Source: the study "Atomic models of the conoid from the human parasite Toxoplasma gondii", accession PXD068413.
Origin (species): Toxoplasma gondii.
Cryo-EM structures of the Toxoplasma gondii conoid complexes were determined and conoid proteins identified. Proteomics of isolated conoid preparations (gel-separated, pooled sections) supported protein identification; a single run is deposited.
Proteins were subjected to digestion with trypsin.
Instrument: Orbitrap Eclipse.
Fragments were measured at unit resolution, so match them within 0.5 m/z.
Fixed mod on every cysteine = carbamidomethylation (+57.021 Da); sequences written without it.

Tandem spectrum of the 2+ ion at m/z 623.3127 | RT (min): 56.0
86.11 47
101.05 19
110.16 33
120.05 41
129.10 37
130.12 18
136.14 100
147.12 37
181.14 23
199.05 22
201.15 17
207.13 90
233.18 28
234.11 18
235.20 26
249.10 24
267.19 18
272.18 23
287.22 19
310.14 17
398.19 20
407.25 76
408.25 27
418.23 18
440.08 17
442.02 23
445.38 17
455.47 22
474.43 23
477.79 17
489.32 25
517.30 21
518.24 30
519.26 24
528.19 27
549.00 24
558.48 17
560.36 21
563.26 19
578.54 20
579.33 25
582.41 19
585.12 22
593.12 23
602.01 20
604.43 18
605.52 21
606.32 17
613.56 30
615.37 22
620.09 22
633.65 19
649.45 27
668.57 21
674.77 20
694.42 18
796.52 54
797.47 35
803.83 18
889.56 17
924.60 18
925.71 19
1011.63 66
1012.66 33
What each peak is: 147.12 y1 +K, 310.14 y2 +Y, 407.25 y3 +P, 649.45 y5 +LE, 796.52 y6 +F, 924.60 y7 +Q, 1011.63 y8 +S, 235.20 b2 +AY, 129.10 y1-H2O, 579.33 b5-H2O, 207.13 a2, 86.11 imm(L/I), 120.05 imm(F), 136.14 imm(Y), 408.25 y3 13C, 797.47 y6 13C, 1012.66 y8 13C
Proposed sequence: AYSQFLEPYK (prob. 99%)
Modifications: none | Formula: C60H84N12O17 | Monoisotopic mass: 1244.6077 Da | Precursor mass error: +2.5 ppm | Intensity explained: 43% | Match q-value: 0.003 | Protein: 26s proteasome regulatory complex subunit, putative (TGME49_238180, S8GGC2) | Residues: 331-340 | Species: Toxoplasma gondii | Neutral mass: 1244.611 Da